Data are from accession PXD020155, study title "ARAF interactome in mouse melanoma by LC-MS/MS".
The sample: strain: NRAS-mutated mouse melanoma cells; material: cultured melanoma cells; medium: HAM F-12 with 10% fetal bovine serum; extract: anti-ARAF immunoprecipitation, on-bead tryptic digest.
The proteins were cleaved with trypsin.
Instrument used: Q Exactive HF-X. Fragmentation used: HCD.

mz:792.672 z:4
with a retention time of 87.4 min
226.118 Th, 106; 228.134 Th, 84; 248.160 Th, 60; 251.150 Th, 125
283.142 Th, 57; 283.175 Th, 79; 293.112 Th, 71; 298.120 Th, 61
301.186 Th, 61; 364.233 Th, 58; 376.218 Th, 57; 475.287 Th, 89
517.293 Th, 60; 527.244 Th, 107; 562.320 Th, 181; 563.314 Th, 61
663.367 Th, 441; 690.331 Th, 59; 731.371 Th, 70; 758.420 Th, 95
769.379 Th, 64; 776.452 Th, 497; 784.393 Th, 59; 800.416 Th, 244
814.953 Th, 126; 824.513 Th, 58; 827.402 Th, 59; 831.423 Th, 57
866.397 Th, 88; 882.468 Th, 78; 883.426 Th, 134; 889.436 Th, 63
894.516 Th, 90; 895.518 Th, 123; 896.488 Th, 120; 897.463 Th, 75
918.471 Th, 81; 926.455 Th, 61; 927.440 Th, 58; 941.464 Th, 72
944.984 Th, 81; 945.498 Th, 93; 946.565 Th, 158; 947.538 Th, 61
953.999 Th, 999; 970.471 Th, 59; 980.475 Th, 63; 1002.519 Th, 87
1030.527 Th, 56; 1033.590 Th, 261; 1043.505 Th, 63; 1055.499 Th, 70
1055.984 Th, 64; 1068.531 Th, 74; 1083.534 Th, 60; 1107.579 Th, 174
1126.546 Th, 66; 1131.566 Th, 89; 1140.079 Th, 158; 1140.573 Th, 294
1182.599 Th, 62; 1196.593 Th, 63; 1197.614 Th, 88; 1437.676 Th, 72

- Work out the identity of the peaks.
  y2 +TK = 248.160 | y3 +Q = 376.218 | y4 +V = 475.287 | y5 +S = 562.320 | y6 +T = 663.367 | y7 +L = 776.452 | y9 +GI = 946.565 | y10 +S = 1033.590 | y10^2+ = 517.293 | b8 = 800.416 | b9 +P = 897.463 | b14^2+ = 758.420 | b15^2+ +L = 814.953 | b16^2+ +Y = 896.488 | b17^2+ +D = 953.999 | b18^2+ +P = 1002.519 | b21^2+ +MSG = 1140.079 | b22^2+ +I = 1196.593 | y17-17^2+ = 918.471 | b2-18 = 226.118 | b10-17 = 1043.505 | b17-18^2+ = 944.984 | b17-17^2+ = 945.498 | b21-17^2+ = 1131.566 | internal VQ = 228.134 | b21^2+ iso1 = 1140.573

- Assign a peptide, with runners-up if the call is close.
  KDILGASDPYVRVTLYDPMSGILTSVQTK
Confidence: 99%

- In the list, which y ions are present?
  y2, y3, y4, y5, y6, y7, y9 and y10.